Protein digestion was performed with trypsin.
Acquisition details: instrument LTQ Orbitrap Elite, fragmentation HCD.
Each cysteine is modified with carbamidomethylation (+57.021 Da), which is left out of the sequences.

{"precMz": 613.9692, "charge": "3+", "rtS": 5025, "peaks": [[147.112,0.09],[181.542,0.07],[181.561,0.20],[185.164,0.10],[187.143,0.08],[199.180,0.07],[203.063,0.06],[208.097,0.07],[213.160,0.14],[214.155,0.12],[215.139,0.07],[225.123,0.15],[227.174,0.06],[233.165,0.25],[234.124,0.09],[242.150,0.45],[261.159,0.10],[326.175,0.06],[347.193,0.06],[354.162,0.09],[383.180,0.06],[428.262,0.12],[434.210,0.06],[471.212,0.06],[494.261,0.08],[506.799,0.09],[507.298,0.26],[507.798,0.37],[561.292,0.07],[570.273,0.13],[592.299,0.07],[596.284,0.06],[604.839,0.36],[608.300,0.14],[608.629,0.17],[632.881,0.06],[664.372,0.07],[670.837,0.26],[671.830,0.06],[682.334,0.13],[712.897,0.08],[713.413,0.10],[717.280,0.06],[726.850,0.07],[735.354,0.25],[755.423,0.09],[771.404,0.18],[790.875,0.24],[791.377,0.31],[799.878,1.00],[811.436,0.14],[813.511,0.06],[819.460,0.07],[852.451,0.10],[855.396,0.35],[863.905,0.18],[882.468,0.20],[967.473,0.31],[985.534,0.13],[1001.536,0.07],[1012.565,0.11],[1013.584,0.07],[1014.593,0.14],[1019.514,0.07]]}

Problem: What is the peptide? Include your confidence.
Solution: LQEEASYHAFGIFAEK [0.99]

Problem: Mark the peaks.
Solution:
147.112  y1
347.193  y3
494.261  y4
664.372  y6
811.436  y7
882.468  y8
670.837  y12++
735.354  y13++
799.878  y14++
863.905  y15++
242.150  b2
726.850  y13-NH3++
790.875  y14-H2O++
855.396  y15-NH3++
225.123  b2-NH3
354.162  b3-NH3
214.155  a2
608.300  precursor-NH3+++
233.165  internal IF-CO
261.159  internal IF
608.629  precursor-NH3+++ isotope
791.377  y14-H2O++ isotope